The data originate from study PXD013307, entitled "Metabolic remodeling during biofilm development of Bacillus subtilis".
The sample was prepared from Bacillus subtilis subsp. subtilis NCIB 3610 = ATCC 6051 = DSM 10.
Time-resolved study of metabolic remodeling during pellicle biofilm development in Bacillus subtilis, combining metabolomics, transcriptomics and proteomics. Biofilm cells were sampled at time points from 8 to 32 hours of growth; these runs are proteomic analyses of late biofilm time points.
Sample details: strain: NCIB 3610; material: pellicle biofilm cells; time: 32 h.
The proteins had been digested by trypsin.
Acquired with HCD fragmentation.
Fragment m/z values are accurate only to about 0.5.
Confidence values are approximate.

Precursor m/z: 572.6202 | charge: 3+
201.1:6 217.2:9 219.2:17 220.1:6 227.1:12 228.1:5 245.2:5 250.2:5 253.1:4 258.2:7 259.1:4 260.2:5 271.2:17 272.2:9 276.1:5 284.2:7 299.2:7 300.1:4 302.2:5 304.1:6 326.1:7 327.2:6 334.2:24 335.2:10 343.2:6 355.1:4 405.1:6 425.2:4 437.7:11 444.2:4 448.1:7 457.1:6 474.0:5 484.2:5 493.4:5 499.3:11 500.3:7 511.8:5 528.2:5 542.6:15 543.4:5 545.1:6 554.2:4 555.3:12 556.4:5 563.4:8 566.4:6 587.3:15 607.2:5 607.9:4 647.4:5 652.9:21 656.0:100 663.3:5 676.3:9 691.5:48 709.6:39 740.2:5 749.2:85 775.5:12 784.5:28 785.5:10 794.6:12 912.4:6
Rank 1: GAGILMC(cam)THVLDTAEK (prob. 0.99)
Formula: C72H122N20O24S2 | Precursor error: +0.3 ppm | Share of listed intensity explained: 20% | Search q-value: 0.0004 | Measured neutral mass: 1714.839 Da
Labelled peaks:
y2: 276.1
y6: 676.3
y7: 775.5
y8: 912.4
y10++: 587.3
y11++: 652.9
y12++: 709.6
y14++: 794.6
b4: 299.2
y2-H2O: 258.2
a4: 271.2